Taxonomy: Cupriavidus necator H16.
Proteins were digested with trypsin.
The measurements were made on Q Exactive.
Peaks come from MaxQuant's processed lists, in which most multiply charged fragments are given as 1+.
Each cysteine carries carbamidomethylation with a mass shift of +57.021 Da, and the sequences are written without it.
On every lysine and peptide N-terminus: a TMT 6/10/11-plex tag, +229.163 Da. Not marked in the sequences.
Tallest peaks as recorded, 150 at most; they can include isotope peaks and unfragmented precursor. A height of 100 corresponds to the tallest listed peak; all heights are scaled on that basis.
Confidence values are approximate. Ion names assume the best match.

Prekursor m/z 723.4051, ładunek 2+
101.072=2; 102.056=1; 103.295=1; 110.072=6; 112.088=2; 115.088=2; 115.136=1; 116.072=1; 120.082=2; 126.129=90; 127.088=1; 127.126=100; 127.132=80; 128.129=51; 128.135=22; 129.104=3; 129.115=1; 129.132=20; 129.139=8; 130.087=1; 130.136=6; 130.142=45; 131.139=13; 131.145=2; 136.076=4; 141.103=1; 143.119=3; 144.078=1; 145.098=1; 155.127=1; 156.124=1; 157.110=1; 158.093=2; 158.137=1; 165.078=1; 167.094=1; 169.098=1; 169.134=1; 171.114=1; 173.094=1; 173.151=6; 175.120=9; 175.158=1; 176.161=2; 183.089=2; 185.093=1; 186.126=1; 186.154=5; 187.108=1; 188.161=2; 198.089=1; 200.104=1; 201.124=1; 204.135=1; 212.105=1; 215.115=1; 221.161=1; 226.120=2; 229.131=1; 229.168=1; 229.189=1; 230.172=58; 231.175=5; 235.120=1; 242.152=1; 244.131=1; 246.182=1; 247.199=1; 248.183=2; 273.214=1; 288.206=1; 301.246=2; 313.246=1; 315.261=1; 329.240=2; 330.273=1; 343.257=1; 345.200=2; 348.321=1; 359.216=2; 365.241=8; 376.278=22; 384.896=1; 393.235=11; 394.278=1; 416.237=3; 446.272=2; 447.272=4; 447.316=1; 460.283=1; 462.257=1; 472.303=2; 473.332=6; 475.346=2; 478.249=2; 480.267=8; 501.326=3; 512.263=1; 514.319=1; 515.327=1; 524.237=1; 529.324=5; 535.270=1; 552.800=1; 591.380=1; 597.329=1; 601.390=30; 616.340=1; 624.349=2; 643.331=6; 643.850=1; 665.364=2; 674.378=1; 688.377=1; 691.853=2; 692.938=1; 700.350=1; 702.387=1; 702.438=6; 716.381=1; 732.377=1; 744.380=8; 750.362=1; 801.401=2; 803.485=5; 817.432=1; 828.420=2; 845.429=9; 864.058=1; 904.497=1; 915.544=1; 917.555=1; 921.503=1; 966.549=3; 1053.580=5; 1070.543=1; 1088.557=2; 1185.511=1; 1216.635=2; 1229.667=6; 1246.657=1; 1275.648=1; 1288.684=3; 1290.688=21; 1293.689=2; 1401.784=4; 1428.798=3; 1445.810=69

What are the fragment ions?
101.07 imm(Q), 126.13 reporter, 127.13 reporter, 127.13 reporter, 128.13 reporter, 128.14 reporter, 129.13 reporter, 129.14 reporter, 130.14 reporter, 130.14 reporter, 131.14 reporter, 131.15 reporter, 136.08 imm(Y), 230.17 intact tag, 231.18 intact tag isotope, 365.24 a1, 376.28 y1, 393.24 b1, 462.26 b2-18, 480.27 b2, 601.39 y3, 643.33 b3, 702.44 y4, 716.38 a4, 744.38 b4, 803.49 y5, 817.43 a5, 845.43 b5, 966.55 y6, 1053.58 y7, 1070.54 b7, 1445.81 parent

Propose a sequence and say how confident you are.
YSYTTPQK
Probability correct: 99%

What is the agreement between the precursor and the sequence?
Expected m/z 723.4057; deviation -0.8 ppm.

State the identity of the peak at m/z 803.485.
The ion observed at m/z 803.485 is y5. It represents the last 5 residues (TTPQK), charge 1+.

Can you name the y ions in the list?
y1, y3, y4, y5, y6 and y7.

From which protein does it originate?
Hypothetical membrane associated protein (H16_B2395, Q0JYJ7), residues 55 to 62.